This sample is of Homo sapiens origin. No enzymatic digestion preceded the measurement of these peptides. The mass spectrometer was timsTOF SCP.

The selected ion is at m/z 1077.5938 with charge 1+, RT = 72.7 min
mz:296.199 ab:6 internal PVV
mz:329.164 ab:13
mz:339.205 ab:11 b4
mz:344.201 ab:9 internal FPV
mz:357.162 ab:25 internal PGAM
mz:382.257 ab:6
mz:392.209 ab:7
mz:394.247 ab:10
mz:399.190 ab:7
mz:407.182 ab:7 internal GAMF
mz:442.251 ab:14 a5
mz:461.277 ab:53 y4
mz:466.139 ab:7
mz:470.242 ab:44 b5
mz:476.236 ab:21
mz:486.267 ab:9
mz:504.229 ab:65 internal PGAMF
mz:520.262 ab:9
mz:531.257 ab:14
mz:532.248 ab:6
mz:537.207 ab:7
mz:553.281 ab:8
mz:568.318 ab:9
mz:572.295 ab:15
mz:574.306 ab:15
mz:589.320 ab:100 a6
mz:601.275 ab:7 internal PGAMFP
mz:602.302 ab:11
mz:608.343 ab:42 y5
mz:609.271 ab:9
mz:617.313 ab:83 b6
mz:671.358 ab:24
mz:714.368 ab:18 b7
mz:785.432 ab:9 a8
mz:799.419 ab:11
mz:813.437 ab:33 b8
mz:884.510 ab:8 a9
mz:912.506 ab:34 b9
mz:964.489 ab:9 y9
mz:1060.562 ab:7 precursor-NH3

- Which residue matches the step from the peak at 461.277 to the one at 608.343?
  The gap equals 147.066 and corresponds to phenylalanine (F), which has a residue mass of 147.068.

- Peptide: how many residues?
  The peptide is 10 residues long.

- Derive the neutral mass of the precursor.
  The m/z less the proton mass (1.00728), all multiplied by 1, is 1076.587 Da.

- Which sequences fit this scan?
  LPGAMFPVVF
Reliability: almost certain
Runners-up: none

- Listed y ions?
  y4, y5 and y9.

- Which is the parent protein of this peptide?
  Intermembrane lipid transfer protein VPS13C (VPS13C, Q709C8), residues 3213 to 3222.

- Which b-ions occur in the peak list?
  b4, b5, b6, b7, b8 and b9.